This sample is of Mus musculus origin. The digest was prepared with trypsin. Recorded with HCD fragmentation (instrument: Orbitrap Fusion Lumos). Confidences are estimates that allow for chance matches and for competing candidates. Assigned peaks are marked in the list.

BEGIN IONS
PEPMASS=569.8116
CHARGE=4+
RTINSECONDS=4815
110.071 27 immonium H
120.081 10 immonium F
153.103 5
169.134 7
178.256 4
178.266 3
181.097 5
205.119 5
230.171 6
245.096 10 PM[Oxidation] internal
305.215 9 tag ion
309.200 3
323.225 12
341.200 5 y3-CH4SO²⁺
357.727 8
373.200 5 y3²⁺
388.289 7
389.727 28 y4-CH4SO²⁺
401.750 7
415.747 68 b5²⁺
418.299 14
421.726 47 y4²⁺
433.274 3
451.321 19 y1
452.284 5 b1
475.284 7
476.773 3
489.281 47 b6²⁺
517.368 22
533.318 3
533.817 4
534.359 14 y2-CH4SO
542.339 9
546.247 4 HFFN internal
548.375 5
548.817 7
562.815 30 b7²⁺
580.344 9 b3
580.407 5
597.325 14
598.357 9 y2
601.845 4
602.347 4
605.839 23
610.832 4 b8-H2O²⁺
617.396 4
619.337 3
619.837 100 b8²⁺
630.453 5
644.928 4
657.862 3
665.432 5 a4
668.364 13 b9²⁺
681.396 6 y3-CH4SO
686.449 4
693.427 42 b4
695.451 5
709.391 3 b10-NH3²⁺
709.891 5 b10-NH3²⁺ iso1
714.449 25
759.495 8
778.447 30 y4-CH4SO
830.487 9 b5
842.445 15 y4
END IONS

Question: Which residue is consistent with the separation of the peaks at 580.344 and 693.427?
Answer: gap=113.083; residue=leucine or isoleucine (L/I); residue mass=113.084

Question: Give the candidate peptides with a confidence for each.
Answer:
* [TMTpro]-FAGLHFFNPVPM[Oxidation]M[Oxidation]K[TMTpro], 99%

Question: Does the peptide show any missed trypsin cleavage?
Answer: Missed sites: 0.